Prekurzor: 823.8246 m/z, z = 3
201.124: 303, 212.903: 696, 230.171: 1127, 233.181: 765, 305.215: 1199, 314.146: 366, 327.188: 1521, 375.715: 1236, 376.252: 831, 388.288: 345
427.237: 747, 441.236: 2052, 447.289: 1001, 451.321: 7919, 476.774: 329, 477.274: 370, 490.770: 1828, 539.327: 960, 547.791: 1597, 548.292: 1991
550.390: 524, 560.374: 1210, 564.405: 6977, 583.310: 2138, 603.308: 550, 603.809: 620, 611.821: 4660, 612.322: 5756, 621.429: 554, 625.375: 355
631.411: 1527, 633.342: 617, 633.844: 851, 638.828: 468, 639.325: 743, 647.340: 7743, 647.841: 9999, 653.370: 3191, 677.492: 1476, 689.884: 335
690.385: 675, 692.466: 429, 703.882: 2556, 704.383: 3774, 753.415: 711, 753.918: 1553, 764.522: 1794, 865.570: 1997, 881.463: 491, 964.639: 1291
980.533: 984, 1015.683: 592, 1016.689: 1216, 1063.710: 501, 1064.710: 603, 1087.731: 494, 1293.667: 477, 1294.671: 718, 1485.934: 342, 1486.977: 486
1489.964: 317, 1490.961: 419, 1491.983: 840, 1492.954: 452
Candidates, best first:
1) (tmtpro)-PHNPMVNAGAIVVTSLIK(tmtpro): confident
Error: +3.5 ppm; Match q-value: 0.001; Observed mass: 2468.452 Da; Order not shown by the fragments: P1-H2
Peak annotations: internal VT at 201.124 | whole tag at 305.215 | internal NAGA at 314.146 | b3(2+) at 327.188 | b4(2+) at 375.715 | b5(2+) at 441.236 | y1 at 451.321 | b6(2+) at 490.770 | b2 at 539.327 | b7(2+) at 547.791 | b7(2+) isotope at 548.292 | y2 at 564.405 | b8(2+) at 583.310 | b9-NH3(2+) at 603.308 | b9-NH3(2+) isotope at 603.809 | b9(2+) at 611.821 | b9(2+) isotope at 612.322 | a3 at 625.375 | b10-NH3(2+) at 638.828 | b10(2+) at 647.340 | b10(2+) isotope at 647.841 | b3 at 653.370 | y3 at 677.492 | b11(2+) at 703.882 | b11(2+) isotope at 704.383 | b12(2+) at 753.415 | y4 at 764.522 | y5 at 865.570 | b5 at 881.463 | y6 at 964.639 | b6 at 980.533 | y7 at 1063.710 | y7 isotope at 1064.710 | b10 at 1293.667 | b10 isotope at 1294.671

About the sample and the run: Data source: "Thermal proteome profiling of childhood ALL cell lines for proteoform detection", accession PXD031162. The biological material was derived from Homo sapiens. The proteins were cleaved with trypsin. Instrument: Q Exactive HF (fragmentation by HCD).